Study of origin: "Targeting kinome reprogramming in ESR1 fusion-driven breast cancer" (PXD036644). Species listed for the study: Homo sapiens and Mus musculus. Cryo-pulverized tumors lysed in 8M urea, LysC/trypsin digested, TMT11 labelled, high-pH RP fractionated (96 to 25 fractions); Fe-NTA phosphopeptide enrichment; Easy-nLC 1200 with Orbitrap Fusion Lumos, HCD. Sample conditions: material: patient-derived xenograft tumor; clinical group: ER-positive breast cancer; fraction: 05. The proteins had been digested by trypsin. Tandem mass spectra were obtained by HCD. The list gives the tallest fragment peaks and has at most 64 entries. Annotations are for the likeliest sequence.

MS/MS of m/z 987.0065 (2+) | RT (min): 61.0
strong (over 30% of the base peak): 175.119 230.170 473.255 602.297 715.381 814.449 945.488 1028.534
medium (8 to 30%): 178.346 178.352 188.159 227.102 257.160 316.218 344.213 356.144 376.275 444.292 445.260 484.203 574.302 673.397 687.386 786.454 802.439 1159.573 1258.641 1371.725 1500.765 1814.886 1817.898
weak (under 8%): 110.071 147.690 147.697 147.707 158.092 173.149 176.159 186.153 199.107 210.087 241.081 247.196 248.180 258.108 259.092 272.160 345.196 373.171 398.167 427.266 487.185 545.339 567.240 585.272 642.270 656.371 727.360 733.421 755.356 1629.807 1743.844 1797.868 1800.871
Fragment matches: 175.119: y1 +R, 444.292: y4 +GLV, 545.339: y5 +T, 673.397: y6 +Q, 802.439: y7 +E, 1028.534: y9 +PE, 1159.573: y10 +M, 1258.641: y11 +V, 1371.725: y12 +I, 1500.765: y13 +E, 1629.807: y14 +E, 344.213: b1 +[TMT6plex]-N, 473.255: b2 +E, 602.297: b3 +E, 715.381: b4 +I, 814.449: b5 +V, 945.488: b6 +M, 158.092: y1-NH3, 257.160: y2-NH3, 427.266: y4-NH3, 656.371: y6-NH3, 585.272: b3-NH3, 316.218: a1, 445.260: a2, 574.302: a3, 687.386: a4, 786.454: a5, 199.107: internal PE-CO, 227.102: internal PE, 241.081: internal EE-H2O, 258.108: internal EQ, 259.092: internal EE, 272.160: internal TGL, 356.144: internal PEE, 484.203: internal PEEQ, 487.185: internal MPEE, 642.270: internal PEEQTG, 230.170: cleaved tag
Assignment: [TMT6plex]-NEEIVMPEEQTGLVR [0.90]
Modifications: a TMT 6/10/11-plex tag on the N-terminus | Monoisotopic mass: 1972.0138 Da